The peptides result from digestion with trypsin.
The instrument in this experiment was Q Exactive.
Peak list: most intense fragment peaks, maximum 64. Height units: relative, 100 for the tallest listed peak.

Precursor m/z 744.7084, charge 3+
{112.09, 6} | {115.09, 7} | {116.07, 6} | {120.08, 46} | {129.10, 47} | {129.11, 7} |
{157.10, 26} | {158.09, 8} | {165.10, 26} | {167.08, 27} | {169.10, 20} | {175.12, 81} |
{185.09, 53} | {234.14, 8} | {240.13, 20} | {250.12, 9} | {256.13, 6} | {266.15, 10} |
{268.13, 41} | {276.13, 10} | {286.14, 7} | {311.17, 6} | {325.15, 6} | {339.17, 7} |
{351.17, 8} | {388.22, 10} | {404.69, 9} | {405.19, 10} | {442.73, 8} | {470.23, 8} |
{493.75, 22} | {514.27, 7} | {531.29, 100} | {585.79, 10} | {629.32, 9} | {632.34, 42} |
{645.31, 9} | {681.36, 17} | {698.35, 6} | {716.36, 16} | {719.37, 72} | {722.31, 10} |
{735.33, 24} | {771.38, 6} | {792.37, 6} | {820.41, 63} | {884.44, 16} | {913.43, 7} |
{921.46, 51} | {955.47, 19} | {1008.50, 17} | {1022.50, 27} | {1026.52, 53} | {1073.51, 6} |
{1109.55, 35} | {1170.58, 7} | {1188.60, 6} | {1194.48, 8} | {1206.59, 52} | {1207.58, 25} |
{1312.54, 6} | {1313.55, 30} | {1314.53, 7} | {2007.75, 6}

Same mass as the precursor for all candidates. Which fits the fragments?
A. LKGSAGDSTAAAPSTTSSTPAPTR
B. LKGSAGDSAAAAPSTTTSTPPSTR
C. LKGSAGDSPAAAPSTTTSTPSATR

(C)
Matches (b and y ions) = 3 for A, 3 for B and 16 for C.

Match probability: 0.98
Matched peaks:
| m/z | ion |
|---|---|
| 112.09 | imm. R-NH3 |
| 157.10 | int. SP-CO |
| 158.09 | y1-NH3 |
| 165.10 | y3-H2O²⁺ |
| 167.08 | int. SP-H2O |
| 169.10 | int. PA |
| 175.12 | y1 |
| 185.09 | int. SP |
| 240.13 | int. PAA |
| 256.13 | int. SPA |
| 266.15 | y5²⁺ |
| 268.13 | int. PST-H2O |
| 286.14 | int. PST |
| 311.17 | int. PAAA |
| 442.73 | b10²⁺ |
| 514.27 | y5-NH3 |
| 531.29 | y5 |
| 629.32 | b7 |
| 632.34 | y6 |
| 645.31 | y21³⁺ |
| 698.35 | b8-H2O |
| 716.36 | b8 |
| 719.37 | y7 |
| 792.37 | b18-NH3²⁺ |
| 820.41 | y8 |
| 884.44 | b10 |
| 921.46 | y9 |
| 955.47 | b11 |
| 1008.50 | b12-H2O |
| 1022.50 | y10 |
| 1026.52 | b12 |
| 1109.55 | y11 |
| 1188.60 | y12-H2O |
| 1206.59 | y12 |